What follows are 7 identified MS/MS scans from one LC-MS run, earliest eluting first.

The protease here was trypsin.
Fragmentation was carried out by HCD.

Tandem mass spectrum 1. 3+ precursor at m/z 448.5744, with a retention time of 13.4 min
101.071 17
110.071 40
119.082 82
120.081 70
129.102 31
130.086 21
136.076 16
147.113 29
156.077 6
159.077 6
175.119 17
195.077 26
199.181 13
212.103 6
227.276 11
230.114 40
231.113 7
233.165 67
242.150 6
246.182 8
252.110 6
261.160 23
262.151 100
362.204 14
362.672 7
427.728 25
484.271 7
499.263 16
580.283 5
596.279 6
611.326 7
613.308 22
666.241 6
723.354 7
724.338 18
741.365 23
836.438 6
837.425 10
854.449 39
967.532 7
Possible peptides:
#1 TQFIIQNHSQK (99%)
Error: +1.5 ppm
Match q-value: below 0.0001
Peak annotations: 147.113 y1 +K, 362.204 y3 +SQ, 499.263 y4 +H, 613.308 y5 +N, 741.365 y6 +Q, 854.449 y7 +I, 427.728 y7++, 967.532 y8 +I, 484.271 y8++, 230.114 b2 +TQ, 129.102 y1-H2O, 130.086 y1-NH3, 596.279 y5-NH3, 723.354 y6-H2O, 724.338 y6-NH3, 362.672 y6-NH3++, 836.438 y7-H2O, 837.425 y7-NH3, 212.103 b2-H2O, 233.165 internal FI-CO, 242.150 internal IQ, 252.110 internal NH, 261.160 internal FI, 101.071 Imm-Q, 110.071 Imm-H, 120.081 Imm-F

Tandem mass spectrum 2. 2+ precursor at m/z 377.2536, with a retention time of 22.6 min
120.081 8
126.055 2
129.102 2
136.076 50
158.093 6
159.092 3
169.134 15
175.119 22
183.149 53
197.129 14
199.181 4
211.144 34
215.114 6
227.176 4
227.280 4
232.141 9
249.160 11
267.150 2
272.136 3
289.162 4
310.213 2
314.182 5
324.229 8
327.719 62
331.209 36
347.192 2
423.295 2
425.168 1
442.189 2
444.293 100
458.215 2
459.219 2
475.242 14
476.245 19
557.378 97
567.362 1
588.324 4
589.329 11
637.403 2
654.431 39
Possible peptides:
#1 VPLIVGR (99%)
Error: +2.4 ppm
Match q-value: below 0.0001
Peak annotations: 175.119 y1 +R, 232.141 y2 +G, 331.209 y3 +V, 444.293 y4 +I, 557.378 y5 +L, 654.431 y6 +P, 327.719 y6++, 197.129 b2 +VP, 310.213 b3 +L, 423.295 b4 +I, 158.093 y1-NH3, 215.114 y2-NH3, 314.182 y3-NH3, 637.403 y6-NH3, 169.134 a2, 183.149 internal PL-CO, 199.181 internal LI-CO, 211.144 internal PL, 227.176 internal LI, 324.229 internal PLI

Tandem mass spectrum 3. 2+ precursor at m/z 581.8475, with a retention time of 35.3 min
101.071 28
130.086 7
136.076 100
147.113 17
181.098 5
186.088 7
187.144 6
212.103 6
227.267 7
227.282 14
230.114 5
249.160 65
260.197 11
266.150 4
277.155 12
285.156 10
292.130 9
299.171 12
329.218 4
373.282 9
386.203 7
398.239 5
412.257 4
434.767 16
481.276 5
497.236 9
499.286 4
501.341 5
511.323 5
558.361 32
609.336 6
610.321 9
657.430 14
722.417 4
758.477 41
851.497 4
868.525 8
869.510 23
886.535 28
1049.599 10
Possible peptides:
#1 LYQTVGQLIK (99%)
Error: +4.0 ppm
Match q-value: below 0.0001
Peak annotations: 147.113 y1 +K, 260.197 y2 +I, 373.282 y3 +L, 501.341 y4 +Q, 558.361 y5 +G, 657.430 y6 +V, 329.218 y6++, 758.477 y7 +T, 886.535 y8 +Q, 1049.599 y9 +Y, 277.155 b2 +LY, 130.086 y1-NH3, 868.525 y8-H2O, 869.510 y8-NH3, 434.767 y8-H2O++, 249.160 a2, 186.088 internal GQ, 212.103 internal QT-H2O, 230.114 internal QT, 285.156 internal VGQ, 292.130 internal YQ, 299.171 internal GQL, 386.203 internal QTVG, 398.239 internal VGQL, 412.257 internal GQLI, 101.071 Imm-Q, 136.076 Imm-Y

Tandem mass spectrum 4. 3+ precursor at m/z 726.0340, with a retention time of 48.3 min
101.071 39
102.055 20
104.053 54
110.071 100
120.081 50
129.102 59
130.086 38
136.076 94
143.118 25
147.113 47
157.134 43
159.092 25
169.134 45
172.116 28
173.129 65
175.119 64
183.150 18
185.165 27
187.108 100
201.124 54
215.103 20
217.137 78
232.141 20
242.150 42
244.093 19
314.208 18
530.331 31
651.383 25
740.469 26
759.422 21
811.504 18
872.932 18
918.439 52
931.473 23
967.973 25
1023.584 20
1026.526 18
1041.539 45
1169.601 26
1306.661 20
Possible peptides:
#1 AGIVGADGQTHQGAFDLSYLR (90%)
Error: +4.3 ppm
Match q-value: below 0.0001
Peak annotations: 175.119 y1 +R, 651.383 y5, 1041.539 y9, 1169.601 y10 +Q, 1306.661 y11 +H, 918.439 y17++, 967.973 y18++ +V, 242.150 b3 +AGI, 101.071 a2, 244.093 internal GAD, 110.071 Imm-H, 120.081 Imm-F, 136.076 Imm-Y

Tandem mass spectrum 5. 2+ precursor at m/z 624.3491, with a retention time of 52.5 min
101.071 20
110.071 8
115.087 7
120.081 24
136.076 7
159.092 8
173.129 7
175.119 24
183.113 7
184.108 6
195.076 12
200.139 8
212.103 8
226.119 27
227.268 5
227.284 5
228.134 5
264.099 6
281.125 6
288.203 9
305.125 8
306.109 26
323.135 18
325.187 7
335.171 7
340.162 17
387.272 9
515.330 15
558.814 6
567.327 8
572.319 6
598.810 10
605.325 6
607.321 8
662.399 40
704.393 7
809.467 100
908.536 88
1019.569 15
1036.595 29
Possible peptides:
#1 NPQVFFQVLR (99%)
Error: +1.1 ppm
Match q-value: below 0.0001
Peak annotations: 175.119 y1 +R, 288.203 y2 +L, 387.272 y3 +V, 515.330 y4 +Q, 662.399 y5 +F, 809.467 y6 +F, 908.536 y7 +V, 1036.595 y8 +Q, 567.327 y9++ +P, 212.103 b2 +NP, 340.162 b3 +Q, 1019.569 y8-NH3, 558.814 y9-NH3++, 195.076 b2-NH3, 323.135 b3-NH3, 184.108 a2, 200.139 internal QV-CO, 226.119 internal PQ, 228.134 internal QV, 325.187 internal PQV, 101.071 Imm-Q, 120.081 Imm-F

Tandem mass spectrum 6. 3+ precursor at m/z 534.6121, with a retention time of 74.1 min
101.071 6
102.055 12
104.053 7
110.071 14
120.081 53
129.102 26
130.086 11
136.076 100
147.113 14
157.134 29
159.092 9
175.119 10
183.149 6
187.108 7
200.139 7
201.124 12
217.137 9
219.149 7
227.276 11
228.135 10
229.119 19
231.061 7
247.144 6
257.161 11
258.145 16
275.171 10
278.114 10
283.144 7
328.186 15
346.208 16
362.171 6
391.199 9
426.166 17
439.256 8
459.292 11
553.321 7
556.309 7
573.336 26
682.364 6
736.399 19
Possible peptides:
#1 LDVFYDLYNLAQK (99%)
Error: +0.5 ppm
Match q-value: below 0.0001
Peak annotations: 147.113 y1 +K, 275.171 y2 +Q, 346.208 y3 +A, 459.292 y4 +L, 573.336 y5 +N, 736.399 y6 +Y, 229.119 b2 +LD, 328.186 b3 +V, 129.102 y1-H2O, 130.086 y1-NH3, 257.161 y2-H2O, 258.145 y2-NH3, 556.309 y5-NH3, 201.124 a2, 200.139 internal NL-CO, 219.149 internal VF-CO, 228.135 internal NL, 247.144 internal VF, 278.114 internal YN, 362.171 internal DVF, 391.199 internal LYN, 426.166 internal FYD, 101.071 Imm-Q, 120.081 Imm-F, 136.076 Imm-Y

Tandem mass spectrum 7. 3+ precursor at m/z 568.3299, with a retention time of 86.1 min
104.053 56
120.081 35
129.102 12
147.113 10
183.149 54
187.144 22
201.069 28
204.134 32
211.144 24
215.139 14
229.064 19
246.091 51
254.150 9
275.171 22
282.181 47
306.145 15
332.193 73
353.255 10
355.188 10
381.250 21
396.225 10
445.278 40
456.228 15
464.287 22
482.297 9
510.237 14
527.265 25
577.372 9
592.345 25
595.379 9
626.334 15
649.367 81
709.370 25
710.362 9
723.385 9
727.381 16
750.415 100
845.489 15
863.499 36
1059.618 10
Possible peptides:
#1 MNPIAVTLLTGFLGAGK (90%)
Error: +11.2 ppm
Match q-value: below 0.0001
Peak annotations: 147.113 y1 +K, 204.134 y2 +G, 275.171 y3 +A, 332.193 y4 +G, 445.278 y5 +L, 592.345 y6 +F, 649.367 y7 +G, 750.415 y8 +T, 863.499 y9 +L, 246.091 b2 +MN, 456.228 b4 +PI, 527.265 b5 +A, 626.334 b6 +V, 727.381 b7 +T, 129.102 y1-H2O, 845.489 y9-H2O, 1059.618 y11-H2O, 229.064 b2-NH3, 510.237 b5-NH3, 709.370 b7-H2O, 183.149 internal PI-CO, 187.144 internal TL-CO, 211.144 internal PI, 215.139 internal TL, 282.181 internal PIA, 306.145 internal TGF, 381.250 internal PIAV, 396.225 internal NPIA, 482.297 internal PIAVT, 595.379 internal PIAVTL, 104.053 Imm-M, 120.081 Imm-F